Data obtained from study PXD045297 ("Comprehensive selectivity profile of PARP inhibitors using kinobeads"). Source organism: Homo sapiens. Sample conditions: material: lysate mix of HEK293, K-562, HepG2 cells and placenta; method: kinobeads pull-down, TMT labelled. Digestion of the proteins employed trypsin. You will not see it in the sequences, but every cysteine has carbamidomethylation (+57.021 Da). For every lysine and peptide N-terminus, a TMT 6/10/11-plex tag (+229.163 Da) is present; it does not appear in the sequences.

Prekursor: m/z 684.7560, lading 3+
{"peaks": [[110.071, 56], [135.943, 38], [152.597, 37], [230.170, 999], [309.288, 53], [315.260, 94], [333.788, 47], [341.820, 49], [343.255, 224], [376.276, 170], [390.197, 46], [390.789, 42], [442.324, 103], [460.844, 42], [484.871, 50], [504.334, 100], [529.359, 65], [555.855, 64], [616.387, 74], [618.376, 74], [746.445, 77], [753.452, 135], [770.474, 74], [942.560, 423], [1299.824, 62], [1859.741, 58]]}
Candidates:
1. LVSSHKPVQNQK (0.99)
Modifications: only the fixed ones
Formula: C83[13C]12H161N22[15N]3O24
Calculated mass: 2051.2460 Da
Mass error: +0.1 ppm
Bonds covered: 10 of 11
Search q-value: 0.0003
From protein: Aurora kinase A (AURKA, O14965)
Precursor neutral mass: 2051.246 Da
Explained peaks: cleaved tag = 230.170, y6 = 942.560, b1 = 343.255, y1 = 376.276, b5 = 753.452, b2 = 442.324, y2 = 504.334, a1 = 315.260, y4 = 746.445, b4 = 616.387, y3 = 618.376, b3 = 529.359, b6^2 = 555.855, y7 = 1299.824, imm. H = 110.071